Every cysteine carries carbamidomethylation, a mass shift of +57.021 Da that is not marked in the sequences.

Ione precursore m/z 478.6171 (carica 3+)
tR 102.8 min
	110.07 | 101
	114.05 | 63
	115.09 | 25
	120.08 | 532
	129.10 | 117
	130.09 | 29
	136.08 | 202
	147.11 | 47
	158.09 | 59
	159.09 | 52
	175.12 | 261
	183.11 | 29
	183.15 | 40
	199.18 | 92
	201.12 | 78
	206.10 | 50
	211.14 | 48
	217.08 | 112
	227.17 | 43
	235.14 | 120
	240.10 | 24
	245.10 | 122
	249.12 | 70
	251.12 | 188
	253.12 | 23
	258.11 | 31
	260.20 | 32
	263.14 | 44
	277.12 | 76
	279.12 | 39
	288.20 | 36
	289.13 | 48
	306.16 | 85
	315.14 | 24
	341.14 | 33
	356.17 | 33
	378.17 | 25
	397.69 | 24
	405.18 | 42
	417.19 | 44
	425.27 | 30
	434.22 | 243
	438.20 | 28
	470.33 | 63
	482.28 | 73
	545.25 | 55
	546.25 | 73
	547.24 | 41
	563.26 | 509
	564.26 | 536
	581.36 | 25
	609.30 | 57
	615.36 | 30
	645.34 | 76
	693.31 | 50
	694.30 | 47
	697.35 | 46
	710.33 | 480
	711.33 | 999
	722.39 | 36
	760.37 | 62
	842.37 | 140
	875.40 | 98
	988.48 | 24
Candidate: AGHTLELIEPLIK
Confidence in the match: 0.90
Mods: none; Formula: C66H112N16O19; Mass error: +0.4 ppm; Matched intensity: 7%; Bond coverage: 5 of 12; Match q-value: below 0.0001; Protein: Vitamin D3 receptor (Vdr, P48281); Residues: 298-310; Organism: Mus musculus; Precursor neutral mass: 1432.829 Da; Residues whose order the peaks leave open: A1-E6, I8-E9, P10-L11
Explained peaks: 147.11 y1, 260.20 y2, 470.33 y4, 609.30 b6, 722.39 b7, 129.10 y1-H2O, 130.09 y1-NH3, 581.36 y5-H2O, 110.07 H immonium
Likely interfering peptide: DLKPENILLDDYGHIR, charge 4, m/z 478.50; its peaks: 175.12 y1, 288.20 y2, 482.28 y4, 697.35 b6, 760.37 y6, 875.40 y7, 988.48 y8

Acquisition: Sample from Mus musculus. The digesting enzyme was trypsin. Tandem mass spectra were obtained on Orbitrap Exploris 480 by means of HCD fragmentation.